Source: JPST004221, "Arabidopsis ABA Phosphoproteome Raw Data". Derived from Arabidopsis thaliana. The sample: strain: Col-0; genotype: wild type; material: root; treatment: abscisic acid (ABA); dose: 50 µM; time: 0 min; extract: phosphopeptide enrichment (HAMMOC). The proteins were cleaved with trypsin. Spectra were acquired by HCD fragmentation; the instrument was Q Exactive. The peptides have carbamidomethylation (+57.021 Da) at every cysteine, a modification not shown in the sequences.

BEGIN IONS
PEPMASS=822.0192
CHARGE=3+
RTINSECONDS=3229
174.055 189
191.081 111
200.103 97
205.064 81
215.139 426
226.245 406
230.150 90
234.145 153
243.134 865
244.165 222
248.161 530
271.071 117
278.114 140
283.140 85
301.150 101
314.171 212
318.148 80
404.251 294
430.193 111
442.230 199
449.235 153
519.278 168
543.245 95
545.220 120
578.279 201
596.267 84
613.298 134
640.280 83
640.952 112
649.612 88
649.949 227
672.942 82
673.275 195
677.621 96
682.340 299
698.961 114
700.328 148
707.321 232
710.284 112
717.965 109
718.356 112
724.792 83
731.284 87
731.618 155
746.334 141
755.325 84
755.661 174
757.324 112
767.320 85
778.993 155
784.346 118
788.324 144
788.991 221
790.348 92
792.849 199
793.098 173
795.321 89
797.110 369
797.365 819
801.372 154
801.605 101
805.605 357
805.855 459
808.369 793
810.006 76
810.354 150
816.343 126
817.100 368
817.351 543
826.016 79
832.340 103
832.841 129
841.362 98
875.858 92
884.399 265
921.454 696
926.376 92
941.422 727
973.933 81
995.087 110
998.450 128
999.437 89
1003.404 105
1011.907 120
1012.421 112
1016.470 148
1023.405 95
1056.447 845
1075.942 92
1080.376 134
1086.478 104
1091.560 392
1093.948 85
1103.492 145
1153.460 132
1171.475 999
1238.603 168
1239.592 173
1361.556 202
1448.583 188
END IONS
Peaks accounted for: [(248.16, "y2+ +TK"), (404.25, "y4+ +GV"), (519.28, "y5+ +D"), (682.34, "y6+ +Y"), (797.37, "y7+ +D"), (884.40, "y8+ +S"), (941.42, "y9+ +G"), (1056.45, "y10+ +D"), (1171.48, "y11+ +D"), (1361.56, "y12+ +W[+3.9949]"), (1448.58, "y13+ +S"), (724.79, "y13++"), (832.34, "y16++ +GGT"), (926.38, "y18++ +ST"), (1011.91, "y20++ +GN"), (1075.94, "y21++ +Q"), (243.13, "b2+ +LE"), (314.17, "b3+ +A"), (442.23, "b4+ +Q"), (613.30, "b6+ +GN"), (700.33, "b7+ +S"), (801.37, "b8+ +T"), (1016.47, "b11+ +GGT"), (1103.49, "b12+ +S"), (230.15, "y2-H2O+"), (1153.46, "y11-H2O+"), (795.32, "y15-NH3++"), (1003.40, "y20-NH3++"), (596.27, "b6-NH3+"), (784.35, "b8-NH3+"), (841.36, "b9-NH3+"), (998.45, "b11-H2O+"), (999.44, "b11-NH3+"), (1086.48, "b12-NH3+"), (215.14, "a2+"), (816.34, "prec-NH3+++"), (200.10, "internal AQ"), (278.11, "internal SW[+3.9949]"), (832.84, "y16++ iso1")]
Sequences that fit:
#1 LEAQGNSTGGTSW[+3.9949]DDGSDYDGVTK, 90%
Calculated mass: 2463.0310 Da
Precursor error: +1.9 ppm
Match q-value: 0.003
From protein: Jacalin-related lectin 34 (JAL34, O04310)
Location: 255-278
Protein's organism: Arabidopsis thaliana